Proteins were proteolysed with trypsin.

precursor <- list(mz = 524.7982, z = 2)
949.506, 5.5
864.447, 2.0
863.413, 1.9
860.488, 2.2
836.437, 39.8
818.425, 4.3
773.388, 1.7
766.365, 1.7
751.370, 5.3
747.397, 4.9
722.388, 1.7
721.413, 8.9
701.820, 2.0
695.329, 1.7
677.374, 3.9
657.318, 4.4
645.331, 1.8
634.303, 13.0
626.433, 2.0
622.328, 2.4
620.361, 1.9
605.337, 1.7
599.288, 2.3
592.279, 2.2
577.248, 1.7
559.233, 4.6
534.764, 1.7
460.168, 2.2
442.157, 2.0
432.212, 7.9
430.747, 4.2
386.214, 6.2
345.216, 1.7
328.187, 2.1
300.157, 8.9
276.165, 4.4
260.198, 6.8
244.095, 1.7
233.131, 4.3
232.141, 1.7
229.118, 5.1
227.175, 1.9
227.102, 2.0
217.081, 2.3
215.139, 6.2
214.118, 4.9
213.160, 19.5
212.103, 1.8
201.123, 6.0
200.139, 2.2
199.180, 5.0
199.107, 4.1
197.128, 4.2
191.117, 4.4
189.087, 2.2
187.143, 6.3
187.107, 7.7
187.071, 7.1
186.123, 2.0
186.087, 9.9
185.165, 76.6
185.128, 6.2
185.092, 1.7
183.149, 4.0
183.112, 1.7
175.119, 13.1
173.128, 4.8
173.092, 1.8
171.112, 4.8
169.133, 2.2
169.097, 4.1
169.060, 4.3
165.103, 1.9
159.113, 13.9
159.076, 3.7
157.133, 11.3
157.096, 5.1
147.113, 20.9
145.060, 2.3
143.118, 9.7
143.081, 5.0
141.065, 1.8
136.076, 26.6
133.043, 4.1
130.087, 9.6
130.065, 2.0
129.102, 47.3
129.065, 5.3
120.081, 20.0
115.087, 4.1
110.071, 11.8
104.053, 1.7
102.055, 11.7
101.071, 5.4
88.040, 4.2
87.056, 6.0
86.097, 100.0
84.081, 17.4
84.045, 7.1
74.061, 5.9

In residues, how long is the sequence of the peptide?
Number of residues: 10.

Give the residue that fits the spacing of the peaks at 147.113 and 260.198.
Gap: 113.085 | Match: leucine or isoleucine (L/I) | Residue mass: 113.084

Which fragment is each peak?
147.113 = y(1) +K; 260.198 = y(2) +I; 620.361 = y(6); 721.413 = y(7) +T; 836.437 = y(8) +D; 213.160 = b(2) +VI; 328.187 = b(3) +D; 129.102 = y(1)-H2O; 130.087 = y(1)-NH3; 818.425 = y(8)-H2O; 185.165 = a(2); 74.061 = imm. T; 84.081 = imm. K-NH3; 86.097 = imm. L/I; 88.040 = imm. D

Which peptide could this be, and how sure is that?
VIDTSSSVIK, probability 0.99

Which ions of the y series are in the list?
y1, y2, y6, y7 and y8.

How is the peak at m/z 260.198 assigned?
The ion y(2) accounts for m/z 260.198: the last 2 residues (IK), charge 1+.

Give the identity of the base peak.
Peak m/z 86.097 -> imm. L/I: the immonium ion of leucine or isoleucine.

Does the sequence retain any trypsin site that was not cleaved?
Zero.